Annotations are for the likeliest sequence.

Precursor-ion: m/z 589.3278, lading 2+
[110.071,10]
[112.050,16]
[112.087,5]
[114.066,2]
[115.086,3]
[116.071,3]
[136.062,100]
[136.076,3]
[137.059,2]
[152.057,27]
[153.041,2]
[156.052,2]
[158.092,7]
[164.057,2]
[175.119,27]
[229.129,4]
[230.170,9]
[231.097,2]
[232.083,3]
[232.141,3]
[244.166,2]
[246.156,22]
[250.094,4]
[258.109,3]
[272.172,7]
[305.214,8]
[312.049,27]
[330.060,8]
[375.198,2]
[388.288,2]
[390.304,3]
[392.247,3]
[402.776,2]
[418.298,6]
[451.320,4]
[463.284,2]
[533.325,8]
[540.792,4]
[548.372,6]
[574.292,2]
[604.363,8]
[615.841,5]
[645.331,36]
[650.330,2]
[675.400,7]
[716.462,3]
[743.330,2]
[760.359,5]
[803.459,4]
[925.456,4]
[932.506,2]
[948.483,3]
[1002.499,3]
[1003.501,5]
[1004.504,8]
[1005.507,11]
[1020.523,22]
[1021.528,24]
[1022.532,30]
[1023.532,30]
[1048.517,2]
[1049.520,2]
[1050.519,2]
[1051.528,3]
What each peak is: 175.119 -> y1 +R, 246.156 -> y2 +A, 375.198 -> y3 +E, 645.331 -> y6 +NVG, 760.359 -> y7 +D, 418.298 -> b1 +[TMTpro]-L, 533.325 -> b2 +D, 803.459 -> b5 +NVG, 932.506 -> b6 +E, 158.092 -> y1-NH3, 229.129 -> y2-NH3, 743.330 -> y7-NH3, 390.304 -> a1, 258.109 -> internal-GEA, 112.087 -> R-NH3 immonium, 305.214 -> tag ion
Putative peptide: [TMTpro]-LDNVGEAR
Reliability: 95%
Modifications: a TMTpro tag on the N-terminus
Monoisotopic mass: 1176.6423 Da
Source protein: Voltage-gated delayed rectifier potassium channel KCNH1 (KCNH1, O95259)
Organism: Homo sapiens
Measured neutral mass: 1176.641 Da
Residues whose order the peaks leave open: N3-G5

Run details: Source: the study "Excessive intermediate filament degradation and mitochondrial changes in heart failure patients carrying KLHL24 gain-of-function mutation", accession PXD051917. Sample species: Homo sapiens. The proteins underwent trypsin digestion. The spectra come from Orbitrap Exploris 480, and fragmentation was by HCD.